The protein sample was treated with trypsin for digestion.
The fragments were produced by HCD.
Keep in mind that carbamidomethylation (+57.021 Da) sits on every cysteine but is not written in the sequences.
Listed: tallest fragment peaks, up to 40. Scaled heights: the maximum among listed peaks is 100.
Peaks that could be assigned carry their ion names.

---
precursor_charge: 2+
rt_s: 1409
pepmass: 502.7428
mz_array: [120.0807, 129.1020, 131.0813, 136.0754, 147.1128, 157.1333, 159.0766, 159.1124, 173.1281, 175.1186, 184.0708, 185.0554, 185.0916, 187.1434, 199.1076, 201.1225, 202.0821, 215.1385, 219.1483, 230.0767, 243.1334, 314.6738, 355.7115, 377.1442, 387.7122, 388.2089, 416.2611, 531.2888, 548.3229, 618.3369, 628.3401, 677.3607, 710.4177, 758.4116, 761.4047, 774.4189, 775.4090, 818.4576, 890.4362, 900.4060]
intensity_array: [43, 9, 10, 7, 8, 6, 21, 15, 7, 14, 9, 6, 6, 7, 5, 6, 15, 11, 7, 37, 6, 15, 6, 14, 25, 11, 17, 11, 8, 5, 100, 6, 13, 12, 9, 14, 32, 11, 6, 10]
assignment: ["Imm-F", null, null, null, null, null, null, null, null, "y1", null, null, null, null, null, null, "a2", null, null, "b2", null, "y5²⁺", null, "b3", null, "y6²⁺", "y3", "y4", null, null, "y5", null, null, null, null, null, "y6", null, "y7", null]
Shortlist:
  NDFPDQIR (confident)
Mods: none
Calculated monoisotopic mass: 1003.4723 Da
Precursor mass error: -1.3 ppm
Explained intensity: 54%
Cleavages seen: 6 of 7
Measured neutral mass: 1003.471 Da
Termini: one end was not made by the enzyme